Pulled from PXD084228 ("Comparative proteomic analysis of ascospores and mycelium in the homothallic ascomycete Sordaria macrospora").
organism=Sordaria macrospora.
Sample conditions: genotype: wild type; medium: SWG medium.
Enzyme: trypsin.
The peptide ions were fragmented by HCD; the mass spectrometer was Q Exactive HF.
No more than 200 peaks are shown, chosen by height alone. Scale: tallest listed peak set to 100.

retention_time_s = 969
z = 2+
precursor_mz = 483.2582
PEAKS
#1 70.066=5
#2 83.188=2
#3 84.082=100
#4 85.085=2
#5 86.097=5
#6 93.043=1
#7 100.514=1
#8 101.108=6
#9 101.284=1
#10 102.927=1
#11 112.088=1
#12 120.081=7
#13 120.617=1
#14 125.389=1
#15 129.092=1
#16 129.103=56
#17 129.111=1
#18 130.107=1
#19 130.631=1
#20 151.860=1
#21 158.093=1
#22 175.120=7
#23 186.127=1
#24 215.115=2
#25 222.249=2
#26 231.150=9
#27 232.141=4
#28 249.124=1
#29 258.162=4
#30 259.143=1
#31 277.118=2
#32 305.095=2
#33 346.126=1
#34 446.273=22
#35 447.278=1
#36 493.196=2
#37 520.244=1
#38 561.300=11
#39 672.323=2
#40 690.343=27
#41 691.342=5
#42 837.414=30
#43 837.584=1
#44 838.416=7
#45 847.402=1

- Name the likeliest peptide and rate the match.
  KFEDTIGR
Chance of being right: 99%
Lower-ranked matches: n/a

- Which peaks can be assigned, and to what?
  175.120 -> y1, 232.141 -> y2, 446.273 -> y4, 561.300 -> y5, 690.343 -> y6, 837.414 -> y7, 520.244 -> b4, 158.093 -> y1-NH3, 215.115 -> y2-NH3, 258.162 -> b2-H2O, 259.143 -> b2-NH3, 101.108 -> a1, 249.124 -> int(FE-CO), 277.118 -> int(FE), 346.126 -> int(EDT), 493.196 -> int(FEDT), 84.082 -> Imm-K-NH3, 86.097 -> Imm-L/I, 112.088 -> Imm-R-NH3, 120.081 -> Imm-F, 85.085 -> Imm-K-NH3 isotope, 447.278 -> y4 isotope, 691.342 -> y6 isotope, 838.416 -> y7 isotope

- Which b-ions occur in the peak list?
  b4.